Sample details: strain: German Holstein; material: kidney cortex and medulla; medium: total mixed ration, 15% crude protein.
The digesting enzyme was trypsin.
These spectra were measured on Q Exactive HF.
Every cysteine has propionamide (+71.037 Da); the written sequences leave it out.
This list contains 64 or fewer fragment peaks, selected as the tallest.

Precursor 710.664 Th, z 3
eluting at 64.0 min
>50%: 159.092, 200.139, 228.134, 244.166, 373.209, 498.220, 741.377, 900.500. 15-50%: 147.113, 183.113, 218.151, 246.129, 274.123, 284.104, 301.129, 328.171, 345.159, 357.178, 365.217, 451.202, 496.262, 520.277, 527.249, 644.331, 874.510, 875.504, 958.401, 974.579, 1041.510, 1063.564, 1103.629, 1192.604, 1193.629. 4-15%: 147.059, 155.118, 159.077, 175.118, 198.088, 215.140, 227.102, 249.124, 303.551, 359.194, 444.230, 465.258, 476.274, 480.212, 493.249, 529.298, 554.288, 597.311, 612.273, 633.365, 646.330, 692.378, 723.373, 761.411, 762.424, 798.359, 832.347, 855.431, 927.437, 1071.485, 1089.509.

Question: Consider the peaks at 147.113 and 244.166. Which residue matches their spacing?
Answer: For a gap of 97.053, the match is proline (P), with residue mass 97.053.

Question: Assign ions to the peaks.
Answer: 147.11 y1 | 244.17 y2 | 359.19 y3 | 529.30 y5 | 644.33 y6 | 741.38 y7 | 855.43 y8 | 1041.51 y9 | 274.12 b2 | 345.16 b3 | 444.23 b4 | 832.35 b8 | 1089.51 b11 | 723.37 y7-18 | 612.27 b6-18 | 958.40 b10-18 | 1071.49 b11-18 | 147.06 a1 | 246.13 a2 | 228.13 internal-AVG | 357.18 internal-AVGE | 498.22 internal-PDGID | 159.09 imm. W

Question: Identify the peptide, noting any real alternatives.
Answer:
- CVAVGESDGSIWNPDGIDPK, 0.99
Looks chimeric with: ASGTEVIQLFPEK/2 at m/z 709.88, with 159.08 b2 | 373.21 y3 | 520.28 y4 | 633.37 y5 | 874.51 y7